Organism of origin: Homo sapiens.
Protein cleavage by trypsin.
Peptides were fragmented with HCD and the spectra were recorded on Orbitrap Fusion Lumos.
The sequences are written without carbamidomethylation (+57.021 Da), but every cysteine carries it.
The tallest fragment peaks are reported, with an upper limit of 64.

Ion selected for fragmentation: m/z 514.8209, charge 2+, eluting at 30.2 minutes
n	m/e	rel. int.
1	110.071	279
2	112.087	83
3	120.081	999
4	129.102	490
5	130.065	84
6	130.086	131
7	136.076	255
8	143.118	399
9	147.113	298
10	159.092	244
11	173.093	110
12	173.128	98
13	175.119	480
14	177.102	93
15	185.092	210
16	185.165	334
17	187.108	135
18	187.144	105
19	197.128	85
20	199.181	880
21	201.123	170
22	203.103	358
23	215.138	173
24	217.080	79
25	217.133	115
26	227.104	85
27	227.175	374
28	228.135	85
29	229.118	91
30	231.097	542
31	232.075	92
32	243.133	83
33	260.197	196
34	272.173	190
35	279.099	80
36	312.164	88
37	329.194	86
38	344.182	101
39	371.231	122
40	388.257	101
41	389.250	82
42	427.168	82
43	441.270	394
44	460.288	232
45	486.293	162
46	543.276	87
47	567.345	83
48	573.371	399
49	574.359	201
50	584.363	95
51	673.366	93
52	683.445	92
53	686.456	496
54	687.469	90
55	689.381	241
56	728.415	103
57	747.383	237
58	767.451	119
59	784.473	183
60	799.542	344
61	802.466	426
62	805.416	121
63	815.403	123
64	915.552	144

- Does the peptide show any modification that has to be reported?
  No, nothing to report.

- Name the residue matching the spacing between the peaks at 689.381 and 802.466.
  The residue mass of leucine or isoleucine (L/I) is 113.084, which matches the gap of 113.085.

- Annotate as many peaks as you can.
  y1 +K 147.11
y2 +L 260.20
y3 +Q 388.26
y5 +SV 574.36
y6 +D 689.38
y7 +L 802.47
y8 +L 915.55
b2 +IL 227.18
y1-H2O 129.10
y1-NH3 130.09
y3-NH3 371.23
a2 199.18

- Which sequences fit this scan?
  #1 ILLDSVQLK (prob. 99%)

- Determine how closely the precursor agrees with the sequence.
  With a calculated m/z of 514.8211, the error comes to -0.5 ppm.